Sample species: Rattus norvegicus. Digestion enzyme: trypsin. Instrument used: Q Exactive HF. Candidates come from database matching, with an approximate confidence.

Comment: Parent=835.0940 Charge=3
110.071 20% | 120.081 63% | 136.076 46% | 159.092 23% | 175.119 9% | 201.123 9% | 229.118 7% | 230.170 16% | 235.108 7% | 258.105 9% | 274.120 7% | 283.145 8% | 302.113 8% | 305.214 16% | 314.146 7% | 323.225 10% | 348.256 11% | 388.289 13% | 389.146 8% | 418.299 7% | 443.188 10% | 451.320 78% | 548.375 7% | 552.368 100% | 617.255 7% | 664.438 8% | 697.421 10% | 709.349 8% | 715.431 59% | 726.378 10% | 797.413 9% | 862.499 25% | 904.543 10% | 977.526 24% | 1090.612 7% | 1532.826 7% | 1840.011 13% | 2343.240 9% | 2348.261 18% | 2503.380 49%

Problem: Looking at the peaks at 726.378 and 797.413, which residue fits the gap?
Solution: For a gap of 71.035, the match is alanine (A), with residue mass 71.037.

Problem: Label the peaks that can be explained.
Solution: 451.32 [y1+], 552.37 [y2+], 715.43 [y3+], 862.50 [y4+], 977.53 [y5+], 1090.61 [y6+], 314.15 [b3+], 443.19 [b4+], 726.38 [b7+], 797.41 [b8+], 697.42 [y3-H2O+], 709.35 [b7-NH3+], 201.12 [internal-LD-CO], 229.12 [internal-LD], 274.12 [internal-SW], 302.11 [internal-WD], 389.15 [internal-DSW], 120.08 [imm(F)], 136.08 [imm(Y)], 159.09 [imm(W)], 305.21 [intact tag]

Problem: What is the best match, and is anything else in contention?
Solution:
  ANQELGLALDSWDLDFYTK[TMTpro] 0.99

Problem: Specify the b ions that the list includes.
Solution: b3, b4, b7 and b8.

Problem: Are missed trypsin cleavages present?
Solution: It has none.

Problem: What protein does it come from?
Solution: Phosphoribosylformylglycinamidine synthase (Pfas, D4AB17), residues 187 to 205.